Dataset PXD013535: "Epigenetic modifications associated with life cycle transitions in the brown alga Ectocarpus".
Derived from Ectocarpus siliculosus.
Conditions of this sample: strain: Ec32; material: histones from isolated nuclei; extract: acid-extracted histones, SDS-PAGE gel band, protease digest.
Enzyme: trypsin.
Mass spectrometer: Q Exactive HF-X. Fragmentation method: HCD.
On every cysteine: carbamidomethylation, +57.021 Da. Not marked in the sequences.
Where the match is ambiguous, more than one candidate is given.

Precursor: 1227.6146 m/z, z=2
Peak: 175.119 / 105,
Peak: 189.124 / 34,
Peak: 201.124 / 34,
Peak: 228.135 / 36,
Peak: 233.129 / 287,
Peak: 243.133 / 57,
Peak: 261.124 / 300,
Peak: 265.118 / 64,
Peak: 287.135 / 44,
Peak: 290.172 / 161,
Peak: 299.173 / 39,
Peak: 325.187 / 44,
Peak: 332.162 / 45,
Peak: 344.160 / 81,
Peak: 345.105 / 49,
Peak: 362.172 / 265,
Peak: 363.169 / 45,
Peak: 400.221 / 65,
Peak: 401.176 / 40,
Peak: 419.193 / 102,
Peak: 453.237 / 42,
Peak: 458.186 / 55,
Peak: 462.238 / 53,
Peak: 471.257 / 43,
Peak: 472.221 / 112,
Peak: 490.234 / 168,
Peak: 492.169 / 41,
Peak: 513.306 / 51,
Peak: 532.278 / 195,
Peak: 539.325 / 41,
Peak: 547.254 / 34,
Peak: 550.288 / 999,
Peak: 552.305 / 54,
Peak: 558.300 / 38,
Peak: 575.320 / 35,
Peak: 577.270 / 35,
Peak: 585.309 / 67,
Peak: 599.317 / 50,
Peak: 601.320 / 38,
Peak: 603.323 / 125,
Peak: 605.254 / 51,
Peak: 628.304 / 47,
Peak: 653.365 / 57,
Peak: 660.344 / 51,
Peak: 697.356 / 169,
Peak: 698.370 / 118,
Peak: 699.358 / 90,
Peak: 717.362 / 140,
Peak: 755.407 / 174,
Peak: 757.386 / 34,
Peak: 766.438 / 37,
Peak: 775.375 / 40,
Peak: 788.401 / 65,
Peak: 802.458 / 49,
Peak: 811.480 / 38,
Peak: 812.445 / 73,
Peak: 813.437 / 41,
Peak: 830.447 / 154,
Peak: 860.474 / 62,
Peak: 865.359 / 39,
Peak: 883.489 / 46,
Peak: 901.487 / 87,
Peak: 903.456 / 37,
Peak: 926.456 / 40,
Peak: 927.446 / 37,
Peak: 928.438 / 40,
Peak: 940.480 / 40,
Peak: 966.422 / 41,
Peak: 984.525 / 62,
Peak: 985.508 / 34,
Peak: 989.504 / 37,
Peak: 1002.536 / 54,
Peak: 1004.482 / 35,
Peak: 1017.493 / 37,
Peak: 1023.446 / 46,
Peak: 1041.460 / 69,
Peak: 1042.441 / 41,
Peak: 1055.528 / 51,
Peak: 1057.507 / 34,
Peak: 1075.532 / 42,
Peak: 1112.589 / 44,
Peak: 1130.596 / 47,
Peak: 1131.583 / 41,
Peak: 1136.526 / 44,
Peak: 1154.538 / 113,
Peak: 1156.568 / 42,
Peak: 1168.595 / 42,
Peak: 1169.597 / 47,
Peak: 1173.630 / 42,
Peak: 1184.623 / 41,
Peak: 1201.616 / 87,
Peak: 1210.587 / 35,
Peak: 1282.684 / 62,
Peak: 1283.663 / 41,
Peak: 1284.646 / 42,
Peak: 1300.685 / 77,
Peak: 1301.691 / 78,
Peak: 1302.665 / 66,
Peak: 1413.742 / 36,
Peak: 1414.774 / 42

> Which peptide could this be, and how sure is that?
LAM[Oxidation]SAIGGIATQAVLN[Deamidated]GGDFPYTGL
Assignment confidence: 95%
Lower-ranked matches: none in contention

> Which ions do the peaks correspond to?
189.124 y2
228.135 internal-IGG
233.129 internal-PY-CO
261.124 internal-PY
265.118 internal-YT
290.172 y3
299.173 internal-QAV
332.162 b3
344.160 internal-PYT-H2O
345.105 internal-N[Deamidated]GGD
362.172 internal-PYT
400.221 internal-TQAV
419.193 b4
453.237 y4
462.238 a5
472.221 b5-H2O
490.234 b5
532.278 y5-H2O
550.288 y5
575.320 a6
585.309 b6-H2O
603.323 b6
653.365 b8-CH4SO
660.344 b7
697.356 y6
699.358 b8-H2O
717.362 b8
812.445 b9-H2O
830.447 b9
901.487 b10
984.525 b11-H2O
1002.536 b11
1023.446 y10-H2O
1041.460 y10
1112.589 b12-H2O
1130.596 b12
1136.526 y11-H2O
1154.538 y11
1173.630 a13
1201.616 b13
1282.684 b14-H2O
1283.663 b14-NH3
1300.685 b14
1301.691 b14 isotope

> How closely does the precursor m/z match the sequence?
The theoretical value, m/z 1227.6147, yields a relative error of -0.1 ppm.